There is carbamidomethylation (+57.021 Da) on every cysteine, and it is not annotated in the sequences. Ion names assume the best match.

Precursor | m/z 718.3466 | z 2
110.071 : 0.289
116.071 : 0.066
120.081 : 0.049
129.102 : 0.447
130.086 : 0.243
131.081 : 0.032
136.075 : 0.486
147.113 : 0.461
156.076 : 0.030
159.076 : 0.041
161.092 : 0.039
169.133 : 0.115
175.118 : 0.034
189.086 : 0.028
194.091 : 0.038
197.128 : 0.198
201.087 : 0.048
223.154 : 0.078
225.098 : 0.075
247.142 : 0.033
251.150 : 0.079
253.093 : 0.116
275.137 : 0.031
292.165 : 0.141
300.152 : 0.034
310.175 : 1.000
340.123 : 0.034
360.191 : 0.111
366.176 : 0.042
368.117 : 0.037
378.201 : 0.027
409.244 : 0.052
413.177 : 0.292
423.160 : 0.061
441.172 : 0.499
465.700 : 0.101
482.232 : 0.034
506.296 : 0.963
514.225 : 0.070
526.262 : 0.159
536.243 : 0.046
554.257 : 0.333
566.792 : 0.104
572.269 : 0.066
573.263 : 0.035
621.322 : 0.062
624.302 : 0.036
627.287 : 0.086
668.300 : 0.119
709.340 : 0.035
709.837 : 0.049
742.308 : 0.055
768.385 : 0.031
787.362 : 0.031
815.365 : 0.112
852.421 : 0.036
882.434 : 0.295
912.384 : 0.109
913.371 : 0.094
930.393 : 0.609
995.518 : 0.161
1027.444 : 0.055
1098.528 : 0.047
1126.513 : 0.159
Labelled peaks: 147.113: y(1) +K; 310.175: y(2) +Y; 409.244: y(3) +V; 506.296: y(4) +P; 621.322: y(5) +D; 768.385: y(6) +F; 882.434: y(7) +N; 995.518: y(8) +I; 566.792: y(9)++ +H; 624.302: y(10)++ +D; 189.086: b(2) +TS; 441.172: b(4) +DH; 554.257: b(5) +I; 668.300: b(6) +N; 815.365: b(7) +F; 930.393: b(8) +D; 465.700: b(8)++; 1027.444: b(9) +P; 514.225: b(9)++; 1126.513: b(10) +V; 129.102: y(1)-H2O; 130.086: y(1)-NH3; 292.165: y(2)-H2O; 423.160: b(4)-H2O; 536.243: b(5)-H2O; 912.384: b(8)-H2O; 913.371: b(8)-NH3; 161.092: a(2); 413.177: a(4); 526.262: a(5); 709.340: parent-H2O++; 709.837: parent-NH3++; 169.133: int PV-CO; 197.128: int PV; 223.154: int HI-CO; 225.098: int DH-CO; 251.150: int HI; 253.093: int DH; 340.123: int SDH; 360.191: int PVY; 366.176: int DHI; 110.071: immonium H; 120.081: immonium F; 136.075: immonium Y
Candidate sequences:
#1 TSDHINFDPVYK (99%)
Intensity explained: 91%; Bonds covered: 10 of 11; Taxon: Homo sapiens; Observed mass: 1434.679 Da

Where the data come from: This sample is of Homo sapiens origin. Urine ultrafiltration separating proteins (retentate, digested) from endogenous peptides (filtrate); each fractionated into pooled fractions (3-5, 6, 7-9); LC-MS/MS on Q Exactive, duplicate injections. Experimental condition: material: urine; clinical group: healthy; extract: protein fraction (ultrafiltration retentate, digested); fraction: fraction 6; method: LC-MS/MS, Q Exactive. For these spectra the fragmentation method was HCD.